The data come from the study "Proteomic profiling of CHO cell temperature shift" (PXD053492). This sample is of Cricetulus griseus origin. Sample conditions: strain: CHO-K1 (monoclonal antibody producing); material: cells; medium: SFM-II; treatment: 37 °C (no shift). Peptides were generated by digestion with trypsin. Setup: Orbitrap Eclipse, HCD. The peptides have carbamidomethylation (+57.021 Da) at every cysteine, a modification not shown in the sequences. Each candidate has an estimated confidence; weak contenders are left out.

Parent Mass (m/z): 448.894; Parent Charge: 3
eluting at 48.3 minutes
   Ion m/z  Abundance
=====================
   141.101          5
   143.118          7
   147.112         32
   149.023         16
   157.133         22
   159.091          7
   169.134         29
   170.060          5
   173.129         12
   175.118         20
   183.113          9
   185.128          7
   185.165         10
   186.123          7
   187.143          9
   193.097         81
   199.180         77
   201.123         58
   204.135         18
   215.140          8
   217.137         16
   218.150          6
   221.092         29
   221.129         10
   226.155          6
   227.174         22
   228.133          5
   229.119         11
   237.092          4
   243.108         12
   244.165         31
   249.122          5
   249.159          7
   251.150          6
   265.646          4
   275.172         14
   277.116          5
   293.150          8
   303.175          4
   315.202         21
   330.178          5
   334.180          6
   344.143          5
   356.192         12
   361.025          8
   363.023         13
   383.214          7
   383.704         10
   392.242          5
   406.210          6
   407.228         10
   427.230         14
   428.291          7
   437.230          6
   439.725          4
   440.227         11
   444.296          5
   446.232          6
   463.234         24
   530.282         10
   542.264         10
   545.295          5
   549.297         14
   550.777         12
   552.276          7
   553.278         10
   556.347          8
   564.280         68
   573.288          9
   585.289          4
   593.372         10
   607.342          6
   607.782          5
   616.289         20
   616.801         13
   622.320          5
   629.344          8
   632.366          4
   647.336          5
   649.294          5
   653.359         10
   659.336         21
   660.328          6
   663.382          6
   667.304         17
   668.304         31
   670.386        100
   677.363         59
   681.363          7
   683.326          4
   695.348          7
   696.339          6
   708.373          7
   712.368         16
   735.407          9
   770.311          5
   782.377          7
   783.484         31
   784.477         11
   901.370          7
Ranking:
* LMNNHQFELAK 95%
Formula: C59H93N17O17S
Monoisotopic mass: 1343.6656 Da
Matched intensity: 17%
Bond coverage: 6 of 10
Protein match: UDP-N-acetylglucosamine transferase subunit ALG13 (Alg13, A0A9J7KDB4)
Position in protein: 104-114
Species: Cricetulus griseus
Fragment matches: 147.11 y1; 218.15 y2; 607.34 y5; 735.41 y6; 550.78 y9²⁺; 616.29 y10²⁺; 564.28 b9²⁺; 201.12 y2-NH3; 542.26 y9-NH3²⁺; 607.78 y10-NH3²⁺; 217.14 a2